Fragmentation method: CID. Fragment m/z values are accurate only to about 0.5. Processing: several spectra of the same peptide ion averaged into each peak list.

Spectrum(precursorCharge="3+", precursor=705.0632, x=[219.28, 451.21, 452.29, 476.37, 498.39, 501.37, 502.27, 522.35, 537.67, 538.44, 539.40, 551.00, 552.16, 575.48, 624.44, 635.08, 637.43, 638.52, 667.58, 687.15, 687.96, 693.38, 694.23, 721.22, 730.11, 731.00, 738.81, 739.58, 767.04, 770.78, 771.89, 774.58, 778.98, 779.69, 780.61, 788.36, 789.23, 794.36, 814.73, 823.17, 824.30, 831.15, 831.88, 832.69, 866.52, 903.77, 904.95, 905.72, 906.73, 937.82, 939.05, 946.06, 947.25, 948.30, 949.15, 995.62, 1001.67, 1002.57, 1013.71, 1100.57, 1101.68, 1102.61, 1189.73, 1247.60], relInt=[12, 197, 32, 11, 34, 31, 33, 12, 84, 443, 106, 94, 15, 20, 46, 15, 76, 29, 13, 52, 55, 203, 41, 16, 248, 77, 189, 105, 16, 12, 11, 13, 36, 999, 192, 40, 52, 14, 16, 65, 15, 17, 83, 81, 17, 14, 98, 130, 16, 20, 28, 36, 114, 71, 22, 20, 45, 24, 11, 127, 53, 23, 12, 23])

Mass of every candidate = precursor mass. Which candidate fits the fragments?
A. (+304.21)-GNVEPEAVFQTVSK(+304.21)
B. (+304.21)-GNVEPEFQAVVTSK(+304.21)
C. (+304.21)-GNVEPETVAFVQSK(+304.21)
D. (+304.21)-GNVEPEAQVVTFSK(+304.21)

Answer: A

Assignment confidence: confident, 99%
Assignments: 779.69 b(12)-H2O++; 538.44 y(2); 730.11 b(11)-H2O++; 451.21 y(1); 738.81 b(11)++; 1100.57 b(8); 539.40 y(2) iso1; 551.00 b(8)++; 831.88 b(13)++; 637.43 y(3); 823.17 b(13)-H2O++; 1101.68 b(8) iso1; 624.44 b(9)++; 1001.67 b(7); 788.36 b(12)++; 452.29 y(1) iso1; 501.37 b(7)++; 638.52 y(3) iso1; 1002.57 b(7) iso1; 1247.60 b(9); 995.62 y(6)-H2O; 575.48 b(3)